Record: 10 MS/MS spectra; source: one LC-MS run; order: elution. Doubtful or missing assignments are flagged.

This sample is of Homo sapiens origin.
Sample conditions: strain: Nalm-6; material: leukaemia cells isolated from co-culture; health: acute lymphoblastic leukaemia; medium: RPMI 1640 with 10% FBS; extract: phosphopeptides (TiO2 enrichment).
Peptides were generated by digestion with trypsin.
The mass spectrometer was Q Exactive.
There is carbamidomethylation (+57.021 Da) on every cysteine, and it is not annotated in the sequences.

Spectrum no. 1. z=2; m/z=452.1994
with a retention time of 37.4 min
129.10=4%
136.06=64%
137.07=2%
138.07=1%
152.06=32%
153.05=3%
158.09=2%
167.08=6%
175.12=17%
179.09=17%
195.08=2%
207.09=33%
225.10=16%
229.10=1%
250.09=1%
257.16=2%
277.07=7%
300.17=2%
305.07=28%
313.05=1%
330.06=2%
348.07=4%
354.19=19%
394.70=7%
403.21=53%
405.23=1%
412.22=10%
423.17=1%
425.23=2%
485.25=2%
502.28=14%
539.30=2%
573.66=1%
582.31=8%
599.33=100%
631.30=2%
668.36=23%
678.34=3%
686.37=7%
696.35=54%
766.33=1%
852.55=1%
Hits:
1) HS(+79.97)PPMVR (99%)
Monoisotopic mass: 902.3834 Da | Protein: Phosphoribosyl pyrophosphate synthase-associated protein 2 (PRPSAP2, O60256) | Organism: Homo sapiens
Identified fragments: 599.33 -> y5, 403.21 -> prec-H3PO4++, 207.09 -> b2-H3PO4, 305.07 -> b2, 668.36 -> y6-H3PO4, 175.12 -> y1, 502.28 -> y4, 582.31 -> y5-NH3, 277.07 -> a2, 631.30 -> b6-H3PO4, 485.25 -> y4-NH3, 158.09 -> y1-NH3, 300.17 -> y5++, 257.16 -> y2-NH3, 425.23 -> internal PPMV, 766.33 -> y6, 229.10 -> internal PM, 250.09 -> b4++, 405.23 -> y3

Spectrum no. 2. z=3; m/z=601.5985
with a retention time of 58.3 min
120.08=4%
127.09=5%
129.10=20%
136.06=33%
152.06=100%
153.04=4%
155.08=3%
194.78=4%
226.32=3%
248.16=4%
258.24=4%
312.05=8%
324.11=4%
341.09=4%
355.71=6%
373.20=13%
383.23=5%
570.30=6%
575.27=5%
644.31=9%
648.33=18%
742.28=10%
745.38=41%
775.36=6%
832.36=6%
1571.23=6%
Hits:
1) KSMS(+79.97)LDMGQPSQANTK (50%)
2) KS(+79.97)MSLDMGQPSQANTK (40%)
Protein: Neurofibromin (NF1, P21359) | Organism: Homo sapiens
Identified fragments for the first candidate: 745.38 -> y7, 129.10 -> y1-H2O, 648.33 -> y6, 373.20 -> y7++, 742.28 -> b6, 644.31 -> b6-H3PO4, 832.36 -> b8-H3PO4, 248.16 -> y2

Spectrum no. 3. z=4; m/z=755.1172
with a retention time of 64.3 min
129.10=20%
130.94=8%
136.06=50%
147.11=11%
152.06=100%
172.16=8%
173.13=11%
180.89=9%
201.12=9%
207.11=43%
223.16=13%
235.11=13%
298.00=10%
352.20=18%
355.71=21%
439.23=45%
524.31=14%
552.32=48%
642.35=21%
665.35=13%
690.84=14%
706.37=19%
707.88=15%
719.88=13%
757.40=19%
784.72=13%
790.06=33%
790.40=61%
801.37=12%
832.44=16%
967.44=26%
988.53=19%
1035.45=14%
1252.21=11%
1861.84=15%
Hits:
1) VTTHIPQT(+79.97)PVRPETPNRT(+79.97)PSATLSEK (30%)
2) VTTHIPQTPVRPET(+79.97)PNRT(+79.97)PSATLSEK (15%)
3) VTTHIPQT(+79.97)PVRPET(+79.97)PNRTPSATLSEK (10%)
Identified fragments for the first candidate: 552.32 -> b5, 439.23 -> b4, 129.10 -> y1-H2O, 832.44 -> y8, 524.31 -> a5, 147.11 -> y1, 173.13 -> a2, 201.12 -> b2

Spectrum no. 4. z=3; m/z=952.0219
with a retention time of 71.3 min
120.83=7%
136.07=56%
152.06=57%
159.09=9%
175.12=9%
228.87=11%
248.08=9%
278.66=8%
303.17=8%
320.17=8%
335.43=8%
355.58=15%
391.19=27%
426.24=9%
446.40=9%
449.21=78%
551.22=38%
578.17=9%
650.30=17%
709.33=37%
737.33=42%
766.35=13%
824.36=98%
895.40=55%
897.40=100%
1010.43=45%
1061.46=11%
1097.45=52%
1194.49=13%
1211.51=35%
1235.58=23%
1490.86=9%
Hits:
1) RYEPYGMYS(+79.97)DDDANSDASSVCSER (95%)
Monoisotopic mass: 2853.0531 Da | Protein: CLIP-associating protein 1 (CLASP1, Q7Z460) | Organism: Homo sapiens
Identified fragments: 897.40 -> b7, 824.36 -> y7, 449.21 -> b3, 895.40 -> y8, 1097.45 -> y10, 1010.43 -> y9, 737.33 -> y6, 551.22 -> y4, 709.33 -> b5, 1211.51 -> y11, 391.19 -> y3, 650.30 -> y5, 766.35 -> b6, 1194.49 -> y11-NH3, 175.12 -> y1, 320.17 -> b2

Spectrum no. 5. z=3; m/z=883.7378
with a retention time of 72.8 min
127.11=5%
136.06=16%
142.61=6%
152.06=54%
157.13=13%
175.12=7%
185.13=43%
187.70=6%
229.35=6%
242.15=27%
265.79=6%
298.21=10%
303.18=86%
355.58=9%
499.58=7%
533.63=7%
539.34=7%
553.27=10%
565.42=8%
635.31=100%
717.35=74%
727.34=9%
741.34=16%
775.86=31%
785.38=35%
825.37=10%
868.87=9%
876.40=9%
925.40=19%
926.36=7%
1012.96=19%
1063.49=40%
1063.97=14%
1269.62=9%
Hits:
1) ALIQTCLNSPDS(+79.97)PPRSDPTTDQR (98%)
Monoisotopic mass: 2648.1902 Da | Protein: Serum response factor (SRF, P11831) | Organism: Homo sapiens
Identified fragments: 635.31 -> y11++, 303.18 -> y2, 717.35 -> y6, 185.13 -> b2, 1063.49 -> y19-H3PO4++, 775.86 -> y14-H3PO4++, 242.15 -> internal IQ, 1012.96 -> y18-H3PO4++, 925.40 -> y16++, 157.13 -> a2, 298.21 -> b3, 553.27 -> internal PPRSD, 876.40 -> y16-H3PO4++, 1269.62 -> y11, 727.34 -> y13-H3PO4++, 175.12 -> y1

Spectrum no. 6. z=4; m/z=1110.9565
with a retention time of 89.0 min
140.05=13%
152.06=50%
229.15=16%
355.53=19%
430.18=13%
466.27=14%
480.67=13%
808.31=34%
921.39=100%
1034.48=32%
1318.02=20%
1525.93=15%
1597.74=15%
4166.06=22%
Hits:
1) KGEEEVTAVDGY(+79.97)ETDHQDYCEVCQQGGEIILCDTCPR (20%)
2) KGEEEVTAVDGYETDHQDY(+79.97)CEVCQQGGEIILCDTCPR (20%)
3) KGEEEVT(+79.97)AVDGYETDHQDYCEVCQQGGEIILCDTCPR (10%)
4) KGEEEVTAVDGYET(+79.97)DHQDYCEVCQQGGEIILCDTCPR (10%)
Identified fragments for the first candidate: 921.39 -> y7, 808.31 -> y6, 1034.48 -> y8, 1318.02 -> b22++

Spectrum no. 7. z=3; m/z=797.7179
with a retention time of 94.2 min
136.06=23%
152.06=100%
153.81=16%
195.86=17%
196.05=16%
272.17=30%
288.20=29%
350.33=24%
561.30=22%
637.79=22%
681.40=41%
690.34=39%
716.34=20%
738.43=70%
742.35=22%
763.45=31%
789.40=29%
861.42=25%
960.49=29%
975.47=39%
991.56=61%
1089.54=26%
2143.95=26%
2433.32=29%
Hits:
1) DRLPS(+79.97)IVVEPTEGEVESGELR (90%)
Monoisotopic mass: 2390.1367 Da | Protein: Protein LBH (LBH, Q53QV2) | Organism: Homo sapiens
Identified fragments: 991.56 -> b9-H3PO4, 975.47 -> y9, 690.34 -> y6, 763.45 -> b7-H3PO4, 288.20 -> y2, 960.49 -> b8, 789.40 -> y7, 1089.54 -> b9, 861.42 -> b7, 561.30 -> y5, 716.34 -> y13++

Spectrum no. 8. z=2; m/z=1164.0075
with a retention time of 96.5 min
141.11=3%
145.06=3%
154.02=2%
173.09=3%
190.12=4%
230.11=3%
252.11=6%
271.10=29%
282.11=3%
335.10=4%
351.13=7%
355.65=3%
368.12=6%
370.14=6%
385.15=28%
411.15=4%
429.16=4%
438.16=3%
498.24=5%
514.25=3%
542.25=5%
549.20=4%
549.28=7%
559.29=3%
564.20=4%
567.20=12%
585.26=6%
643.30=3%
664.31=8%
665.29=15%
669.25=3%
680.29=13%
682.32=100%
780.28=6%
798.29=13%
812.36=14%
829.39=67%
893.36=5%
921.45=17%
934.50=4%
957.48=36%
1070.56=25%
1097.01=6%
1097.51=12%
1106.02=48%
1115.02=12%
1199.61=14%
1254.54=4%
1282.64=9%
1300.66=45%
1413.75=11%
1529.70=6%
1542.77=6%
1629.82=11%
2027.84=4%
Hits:
1) SGSSS(+79.97)PDSEITELKFPSINHD (50%)
2) SGSS(+79.97)SPDSEITELKFPSINHD (25%)
3) SGS(+79.97)SSPDSEITELKFPSINHD (20%)
Protein: CTP synthase 1 (CTPS1, P17812) | Organism: Homo sapiens
Identified fragments for the first candidate: 682.32 -> y6, 829.39 -> y7, 1300.66 -> y11, 957.48 -> y8, 271.10 -> y2, 385.15 -> y3, 1070.56 -> y9, 921.45 -> y16++, 665.29 -> y6-NH3, 1199.61 -> y10, 812.36 -> y7-NH3, 1115.02 -> prec-H3PO4++, 1097.51 -> b20++, 1629.82 -> y14, 1413.75 -> y12, 1282.64 -> y11-H2O, 664.31 -> y6-H2O, 549.28 -> internal PSINH, 1542.77 -> y13, 252.11 -> internal NH, 585.26 -> y5, 368.12 -> y3-NH3, 498.24 -> y4, 542.25 -> internal PDSEI, 429.16 -> internal PDSE, 643.30 -> internal PDSEIT, 145.06 -> b2

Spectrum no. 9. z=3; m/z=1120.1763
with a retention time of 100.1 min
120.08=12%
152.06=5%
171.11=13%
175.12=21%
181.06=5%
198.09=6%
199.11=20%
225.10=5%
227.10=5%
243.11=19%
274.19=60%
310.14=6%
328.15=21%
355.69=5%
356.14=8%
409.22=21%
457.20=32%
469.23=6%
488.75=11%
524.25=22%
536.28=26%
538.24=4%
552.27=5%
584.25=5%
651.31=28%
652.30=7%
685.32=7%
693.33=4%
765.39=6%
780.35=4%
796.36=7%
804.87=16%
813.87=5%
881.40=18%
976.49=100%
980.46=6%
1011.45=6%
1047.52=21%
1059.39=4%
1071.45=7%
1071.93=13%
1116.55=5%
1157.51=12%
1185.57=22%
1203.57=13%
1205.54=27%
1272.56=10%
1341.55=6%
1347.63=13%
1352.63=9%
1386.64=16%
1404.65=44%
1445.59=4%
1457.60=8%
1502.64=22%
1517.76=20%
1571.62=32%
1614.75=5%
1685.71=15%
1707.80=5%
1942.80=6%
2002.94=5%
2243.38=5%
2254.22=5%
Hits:
1) QNPTVGSHCAGLFSTSVLGGSSS(+79.97)APNLQDYAR (75%)
2) QNPTVGSHCAGLFSTSVLGGSS(+79.97)SAPNLQDYAR (15%)
Protein: Inositol hexakisphosphate and diphosphoinositol-pentakisphosphate kinase 2 (PPIP5K2, O43314) | Organism: Homo sapiens
Identified fragments for the first candidate: 976.49 -> y8, 1404.65 -> y14-H3PO4, 1205.54 -> b12-NH3, 524.25 -> y4, 1502.64 -> y14, 175.12 -> y1, 409.22 -> y3, 1047.52 -> y9, 199.11 -> internal PT, 243.11 -> b2, 171.11 -> internal GL, 1203.57 -> y11-H3PO4, 1347.63 -> y13-H3PO4, 120.08 -> Imm-F, 488.75 -> y8++, 685.32 -> b13++, 652.30 -> y5, 765.39 -> y6, 813.87 -> b16-H2O++, 225.10 -> b2-H2O, 1116.55 -> y10-H3PO4

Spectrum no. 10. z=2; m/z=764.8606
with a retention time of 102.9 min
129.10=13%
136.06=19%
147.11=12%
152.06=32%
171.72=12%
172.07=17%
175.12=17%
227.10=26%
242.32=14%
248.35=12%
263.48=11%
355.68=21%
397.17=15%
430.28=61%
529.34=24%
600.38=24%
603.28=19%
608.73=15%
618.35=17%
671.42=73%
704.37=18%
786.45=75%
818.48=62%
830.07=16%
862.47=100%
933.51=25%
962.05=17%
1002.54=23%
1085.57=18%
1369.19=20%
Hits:
1) NGGSLS(+79.97)FDAAVALAR (85%)
2) NGGS(+79.97)LSFDAAVALAR (10%)
Monoisotopic mass: 1527.7083 Da | Protein: Rho GTPase-activating protein 30 (ARHGAP30, Q7Z6I6) | Organism: Homo sapiens
Identified fragments for the first candidate: 786.45 -> y8, 671.42 -> y7, 430.28 -> y4, 933.51 -> y9, 600.38 -> y6, 529.34 -> y5, 1002.54 -> y10-H3PO4, 175.12 -> y1, 172.07 -> b2